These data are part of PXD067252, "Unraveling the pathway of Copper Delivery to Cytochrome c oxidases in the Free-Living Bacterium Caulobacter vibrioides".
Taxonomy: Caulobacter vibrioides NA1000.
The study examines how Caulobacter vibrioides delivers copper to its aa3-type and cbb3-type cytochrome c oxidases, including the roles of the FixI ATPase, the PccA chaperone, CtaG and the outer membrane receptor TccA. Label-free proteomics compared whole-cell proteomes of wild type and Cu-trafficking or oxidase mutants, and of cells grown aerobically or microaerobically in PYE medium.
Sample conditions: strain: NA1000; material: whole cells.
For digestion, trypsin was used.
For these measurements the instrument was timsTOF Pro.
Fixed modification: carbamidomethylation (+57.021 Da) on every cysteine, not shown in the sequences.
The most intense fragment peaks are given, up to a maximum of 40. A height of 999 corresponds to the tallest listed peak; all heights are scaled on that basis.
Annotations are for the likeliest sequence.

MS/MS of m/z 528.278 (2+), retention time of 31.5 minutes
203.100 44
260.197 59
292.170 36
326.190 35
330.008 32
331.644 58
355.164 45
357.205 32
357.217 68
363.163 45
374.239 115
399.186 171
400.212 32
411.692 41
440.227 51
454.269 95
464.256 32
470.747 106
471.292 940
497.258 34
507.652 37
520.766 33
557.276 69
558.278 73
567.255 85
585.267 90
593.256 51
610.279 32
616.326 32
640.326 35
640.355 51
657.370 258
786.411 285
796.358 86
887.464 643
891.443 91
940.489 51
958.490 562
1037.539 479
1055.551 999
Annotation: 260.197 y2 +LK | 374.239 y3 +N | 471.292 y4 +P | 657.370 y5 +W | 786.411 y6 +E | 887.464 y7 +T | 958.490 y8 +A | 399.186 b4 | 585.267 b5 +W | 796.358 b7 +PN | 357.217 y3-NH3 | 454.269 y4-NH3 | 940.489 y8-H2O | 470.747 y8-H2O++ | 567.255 b5-H2O | 891.443 b8-H2O | 1055.551 p
Candidates:
1. PATEWPNLK, very high
PTMs: none | Molecular formula: C49H74N12O14 | Share of listed intensity explained: 77% | Protein's organism: Caulobacter vibrioides | Order not fixed by the main ion series: L8-K9